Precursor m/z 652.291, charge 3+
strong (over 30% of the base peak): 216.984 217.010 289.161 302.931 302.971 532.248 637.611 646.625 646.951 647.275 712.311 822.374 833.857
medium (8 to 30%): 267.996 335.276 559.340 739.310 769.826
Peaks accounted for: y2 at 289.161, y5 at 532.248, y6 at 647.275, y14++ at 739.310, b8 at 822.374, b13++ at 712.311, b16++ at 833.857
Matches:
  TGRYGATDRSQDDGGENR, probability 0.90
Calculated monoisotopic mass: 1953.8525 Da; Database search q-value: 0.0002; Neutral mass: 1953.851 Da; Residues the ladder does not order: T1-Y4, G5-D8, R9-D12, G14-E16, N17-R18

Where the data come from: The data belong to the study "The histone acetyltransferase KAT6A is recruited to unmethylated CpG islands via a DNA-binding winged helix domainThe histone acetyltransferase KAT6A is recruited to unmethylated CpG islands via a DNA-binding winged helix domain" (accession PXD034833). The sample was prepared from Homo sapiens. The sample: strain: HEK293; material: cells; extract: FLAG immunoprecipitation. Proteins were subjected to digestion with trypsin. MS2 spectra: HCD, acquired on Q Exactive HF.